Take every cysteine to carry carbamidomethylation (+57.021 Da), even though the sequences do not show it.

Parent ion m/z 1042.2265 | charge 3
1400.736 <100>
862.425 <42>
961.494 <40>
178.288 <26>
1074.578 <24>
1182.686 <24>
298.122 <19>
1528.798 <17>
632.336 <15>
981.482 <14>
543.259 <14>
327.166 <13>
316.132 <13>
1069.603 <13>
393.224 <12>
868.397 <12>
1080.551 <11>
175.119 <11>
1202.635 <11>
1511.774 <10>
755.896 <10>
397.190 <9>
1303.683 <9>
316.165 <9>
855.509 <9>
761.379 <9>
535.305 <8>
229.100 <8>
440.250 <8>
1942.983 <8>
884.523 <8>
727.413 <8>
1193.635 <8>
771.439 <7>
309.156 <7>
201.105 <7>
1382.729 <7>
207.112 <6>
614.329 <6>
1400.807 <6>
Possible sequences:
#1 VDIKPFAIQGLPMSVQPTQLVTETLNER: secure
Matched intensity: 80%
Cleavages seen: 14 of 27
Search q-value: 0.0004
Protein's organism: Escherichia coli
Precursor neutral mass: 3123.658 Da
Stretches of unproven order: V1-A7, Q9-G10, P12-V15, T24-E27
Interpreted peaks: y1+ = 175.119, y5+ = 632.336, y6+ = 761.379, y7+ = 862.425, y8+ = 961.494, y9+ = 1074.578, y10+ = 1202.635, y11+ = 1303.683, y12+ = 1400.736, y13+ = 1528.798, y17+ = 1942.983, b7+ = 771.439, b8+ = 884.523, b10+ = 1069.603, b10++ = 535.305, b11+ = 1182.686, y5-H2O+ = 614.329, y12-H2O+ = 1382.729, y13-NH3+ = 1511.774, y13-H2O++ = 755.896, int PM-CO = 201.105, int PM = 229.100, int PMS-H2O = 298.122, int QPT-H2O = 309.156, int PMS = 316.132, int PFA = 316.165, int QPT = 327.166, int PTQL = 440.250, int PMSVQ = 543.259

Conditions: The sample was obtained from Escherichia coli. Experimental condition: run type: fraction series; strain: K12; material: affinity pull-down eluate from cell lysate; genotype: SPA-tagged nusG; treatment: anti-FLAG pull-down, bait NusG; extract: sulfo-SDA crosslinked tryptic peptides, peptide size exclusion fraction; fraction: SEC fraction 06. Proteolytic enzyme: trypsin. Spectrometer: Orbitrap Fusion Lumos.